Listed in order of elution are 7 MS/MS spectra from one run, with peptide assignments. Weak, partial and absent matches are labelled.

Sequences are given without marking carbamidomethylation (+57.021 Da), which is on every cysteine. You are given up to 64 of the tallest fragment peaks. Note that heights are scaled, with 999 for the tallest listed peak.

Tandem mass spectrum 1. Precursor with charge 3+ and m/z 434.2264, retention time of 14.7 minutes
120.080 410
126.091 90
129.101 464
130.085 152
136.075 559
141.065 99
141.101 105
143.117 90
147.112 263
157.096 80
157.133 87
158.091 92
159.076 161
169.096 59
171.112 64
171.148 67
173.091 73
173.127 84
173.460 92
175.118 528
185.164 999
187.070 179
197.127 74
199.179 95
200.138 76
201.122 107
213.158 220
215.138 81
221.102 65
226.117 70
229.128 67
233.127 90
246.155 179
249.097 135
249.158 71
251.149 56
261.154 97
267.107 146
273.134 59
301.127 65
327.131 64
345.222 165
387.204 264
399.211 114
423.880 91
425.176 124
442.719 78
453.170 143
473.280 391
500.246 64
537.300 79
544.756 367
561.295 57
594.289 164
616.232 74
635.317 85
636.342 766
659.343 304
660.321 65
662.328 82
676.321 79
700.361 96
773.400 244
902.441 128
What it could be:
#1 IVGEEHYQVAR - very strong
Matched peaks: VG-28 internal 129.101, imm Y 136.075, VA-28 internal 143.117, VG internal 157.096, y1-17 158.091, GE-28 internal 159.076, VA internal 171.112, y1 175.118, a2 185.164, GE internal 187.070, b2 213.158, y2-17 229.128, y2 246.155, EH-18 internal 249.097, EH internal 267.107, HY-28 internal 273.134, HY internal 301.127, y3 345.222, y6^2+ 387.204, y7-18^2+ 442.719, GEEH internal 453.170, y4 473.280, y9^2+ 544.756, y10^2+ 594.289, y5 636.342, y6 773.400, y7 902.441

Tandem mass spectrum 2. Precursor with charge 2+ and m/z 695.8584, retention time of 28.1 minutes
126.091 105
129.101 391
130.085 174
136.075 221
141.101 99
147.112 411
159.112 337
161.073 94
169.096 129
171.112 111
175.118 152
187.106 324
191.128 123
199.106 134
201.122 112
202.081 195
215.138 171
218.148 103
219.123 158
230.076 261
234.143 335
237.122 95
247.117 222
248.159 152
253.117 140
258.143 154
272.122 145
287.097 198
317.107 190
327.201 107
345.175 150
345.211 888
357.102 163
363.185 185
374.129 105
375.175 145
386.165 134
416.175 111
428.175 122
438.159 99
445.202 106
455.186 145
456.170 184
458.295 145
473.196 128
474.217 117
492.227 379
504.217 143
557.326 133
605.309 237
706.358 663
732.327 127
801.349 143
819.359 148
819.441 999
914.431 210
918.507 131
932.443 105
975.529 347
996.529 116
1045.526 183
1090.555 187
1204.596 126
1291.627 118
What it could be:
#1 VGNDSVITLEESK - moderate
Matched peaks: a2 129.101, y1-17 130.085, y1 147.112, y2 234.143, GND internal 287.097, NDS internal 317.107, y3-18 345.175, y3 363.185, GNDS internal 374.129, b4 386.165, NDSV internal 416.175, a5 445.202, b5-18 455.186, b5-17 456.170, b5 473.196, y4-18 474.217, y4 492.227, y5 605.309, y6 706.358, y7 819.441, y8 918.507, y12 1291.627

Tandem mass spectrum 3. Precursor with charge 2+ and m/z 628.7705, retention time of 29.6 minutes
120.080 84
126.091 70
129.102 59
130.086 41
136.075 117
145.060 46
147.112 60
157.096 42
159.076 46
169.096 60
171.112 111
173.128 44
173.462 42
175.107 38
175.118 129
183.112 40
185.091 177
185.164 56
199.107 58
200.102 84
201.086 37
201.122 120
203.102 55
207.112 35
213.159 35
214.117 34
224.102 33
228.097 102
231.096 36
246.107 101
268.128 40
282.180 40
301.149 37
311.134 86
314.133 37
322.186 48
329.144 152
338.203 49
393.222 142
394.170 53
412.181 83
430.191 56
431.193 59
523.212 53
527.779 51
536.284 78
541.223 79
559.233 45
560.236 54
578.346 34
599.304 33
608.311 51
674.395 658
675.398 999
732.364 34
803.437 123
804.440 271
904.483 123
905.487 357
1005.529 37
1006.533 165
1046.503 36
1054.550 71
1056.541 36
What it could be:
#1 EVGYM[Oxidation]YGMYK - very weak
#2 EVGYMYGM[Oxidation]YK - very weak
Matched peaks (first sequence): y1-18 129.102, y1-17 130.086, imm Y 136.075, y1 147.112, a2 201.122, b3-18 268.128, b4-18 431.193

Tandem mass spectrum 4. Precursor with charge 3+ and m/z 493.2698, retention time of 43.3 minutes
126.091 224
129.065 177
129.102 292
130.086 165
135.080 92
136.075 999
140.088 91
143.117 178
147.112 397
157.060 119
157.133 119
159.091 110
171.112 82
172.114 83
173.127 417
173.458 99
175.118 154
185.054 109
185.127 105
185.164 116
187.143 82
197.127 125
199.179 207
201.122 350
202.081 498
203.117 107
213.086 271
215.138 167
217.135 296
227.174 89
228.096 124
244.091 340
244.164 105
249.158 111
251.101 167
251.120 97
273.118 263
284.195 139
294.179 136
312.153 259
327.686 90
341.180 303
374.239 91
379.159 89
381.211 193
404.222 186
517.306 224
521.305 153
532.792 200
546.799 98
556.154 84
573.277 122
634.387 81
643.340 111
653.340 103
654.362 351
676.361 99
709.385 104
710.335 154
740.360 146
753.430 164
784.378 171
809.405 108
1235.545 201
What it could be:
#1 SNALLGIVHSMAHK - very strong
Matched peaks: y1-18 129.102, y1-17 130.086, y1 147.112, b2-17 185.054, b2 202.081, b3 273.118, y10^2+ 546.799, y5 573.277, y6 710.335, y7 809.405

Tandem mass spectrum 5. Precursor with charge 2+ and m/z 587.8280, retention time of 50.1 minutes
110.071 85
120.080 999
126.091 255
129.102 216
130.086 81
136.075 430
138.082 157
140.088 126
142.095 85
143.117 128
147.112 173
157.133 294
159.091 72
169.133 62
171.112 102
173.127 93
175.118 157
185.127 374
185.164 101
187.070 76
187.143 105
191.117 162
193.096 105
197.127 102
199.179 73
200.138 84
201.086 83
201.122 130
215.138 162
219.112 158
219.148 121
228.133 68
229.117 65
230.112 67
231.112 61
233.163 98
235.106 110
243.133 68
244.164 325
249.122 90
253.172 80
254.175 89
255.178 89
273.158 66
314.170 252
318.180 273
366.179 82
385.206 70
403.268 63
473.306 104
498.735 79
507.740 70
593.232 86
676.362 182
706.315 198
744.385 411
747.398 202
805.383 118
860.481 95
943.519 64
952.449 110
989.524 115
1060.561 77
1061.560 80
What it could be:
#1 IAELAGFEVPK isolated at M+1 - strong
Matched peaks: imm F 120.080, y1-18 129.102, y1-17 130.086, y1 147.112, a2 157.133, b2 185.127, y2 244.164, b3 314.170, AELA internal 385.206, y6 676.362, y7 747.398, y8 860.481, y9 989.524, y10 1060.561, y10 13C 1061.560

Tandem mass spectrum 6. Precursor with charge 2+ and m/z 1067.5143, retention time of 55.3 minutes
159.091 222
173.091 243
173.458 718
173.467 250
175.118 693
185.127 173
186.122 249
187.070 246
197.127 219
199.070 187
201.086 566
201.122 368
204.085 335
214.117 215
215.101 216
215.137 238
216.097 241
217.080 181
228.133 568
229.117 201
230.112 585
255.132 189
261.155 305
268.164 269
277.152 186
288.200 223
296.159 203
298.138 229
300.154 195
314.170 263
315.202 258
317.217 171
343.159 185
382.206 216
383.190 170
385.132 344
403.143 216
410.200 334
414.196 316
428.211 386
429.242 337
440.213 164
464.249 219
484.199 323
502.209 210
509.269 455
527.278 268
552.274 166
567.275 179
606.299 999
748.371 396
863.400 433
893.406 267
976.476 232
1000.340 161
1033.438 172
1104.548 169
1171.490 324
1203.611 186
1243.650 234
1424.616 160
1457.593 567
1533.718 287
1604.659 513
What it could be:
#1 DADTVVTNDVQLN[Deamidated]GISQMGR - very strong
Matched peaks: y1 175.118, b2 187.070, b4-18 385.132, b4 403.143, b5-18 484.199, b5 502.209, y7 748.371, y8 863.400, y9 976.476, y10 1104.548, y11 1203.611, y14 1533.718

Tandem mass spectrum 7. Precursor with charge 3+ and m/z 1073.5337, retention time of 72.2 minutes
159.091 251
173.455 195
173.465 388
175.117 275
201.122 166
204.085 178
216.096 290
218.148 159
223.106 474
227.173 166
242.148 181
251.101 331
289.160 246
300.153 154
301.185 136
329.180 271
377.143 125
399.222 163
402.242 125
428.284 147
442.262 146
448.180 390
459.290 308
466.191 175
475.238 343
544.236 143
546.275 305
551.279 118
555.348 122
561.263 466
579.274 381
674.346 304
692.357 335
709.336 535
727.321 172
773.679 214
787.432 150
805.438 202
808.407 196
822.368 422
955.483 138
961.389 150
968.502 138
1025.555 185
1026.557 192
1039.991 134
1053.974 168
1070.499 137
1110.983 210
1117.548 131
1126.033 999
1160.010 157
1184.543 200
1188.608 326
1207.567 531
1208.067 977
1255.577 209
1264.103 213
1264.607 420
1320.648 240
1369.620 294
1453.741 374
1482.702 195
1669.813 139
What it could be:
#1 SYSQLLLYPYGYTSEPAPDKEELDQLAK - strong
Matched peaks: y2-17 201.122, SQ internal 216.096, y2 218.148, a2 223.106, LL internal 227.173, QL internal 242.148, b2 251.101, SQL internal 329.180, y4-17 442.262, b4-18 448.180, y4 459.290, b4 466.191, a5 551.279, b5-18 561.263, b5 579.274, b6-18 674.346, b6 692.357, b7-18 787.432, b7 805.438, b8 968.502, y20^2+ 1126.033, y10 1188.608, y21^2+ 1207.567, y21^2+ 13C 1208.067, y22^2+ 1264.103, y22^2+ 13C 1264.607, y23^2+ 1320.648, y13 1453.741, y15 1669.813

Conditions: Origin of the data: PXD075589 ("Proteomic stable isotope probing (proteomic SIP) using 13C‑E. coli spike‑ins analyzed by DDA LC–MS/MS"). Sample conditions: organism: mouse gut microbiome with Escherichia coli spike-in; material: feces peptides spiked with E. coli peptides; treatment: 13C-labeled E. coli peptide spike-in; dose: 50 atom% 13C. Enzyme: trypsin. The fragmentation method was HCD, and the measurements were made on Orbitrap Fusion.